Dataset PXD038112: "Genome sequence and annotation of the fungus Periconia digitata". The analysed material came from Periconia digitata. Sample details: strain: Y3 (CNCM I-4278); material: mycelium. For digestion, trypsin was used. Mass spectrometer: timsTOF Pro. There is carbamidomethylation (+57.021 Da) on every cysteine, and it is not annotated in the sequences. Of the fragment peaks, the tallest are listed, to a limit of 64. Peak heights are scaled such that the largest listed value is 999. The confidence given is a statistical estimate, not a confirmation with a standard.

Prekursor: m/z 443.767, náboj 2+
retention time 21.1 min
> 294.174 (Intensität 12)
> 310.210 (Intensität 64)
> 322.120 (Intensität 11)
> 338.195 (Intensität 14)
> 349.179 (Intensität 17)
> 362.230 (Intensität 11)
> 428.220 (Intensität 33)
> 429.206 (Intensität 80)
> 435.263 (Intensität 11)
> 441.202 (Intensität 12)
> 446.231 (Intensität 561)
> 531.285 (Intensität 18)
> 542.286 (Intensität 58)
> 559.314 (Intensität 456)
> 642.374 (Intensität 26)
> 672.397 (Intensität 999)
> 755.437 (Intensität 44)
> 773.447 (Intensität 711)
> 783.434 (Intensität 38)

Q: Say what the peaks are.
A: 349.179 y3, 446.231 y4, 559.314 y5, 672.397 y6, 773.447 y7, 428.220 y4-H2O, 429.206 y4-NH3, 542.286 y5-NH3, 755.437 y7-H2O, 310.210 b3-H2O

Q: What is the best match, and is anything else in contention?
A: ITILPSSR, 99%

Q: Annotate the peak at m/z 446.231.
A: Peak at m/z 446.231, assigned y4: the last 4 residues (PSSR), charge 1+.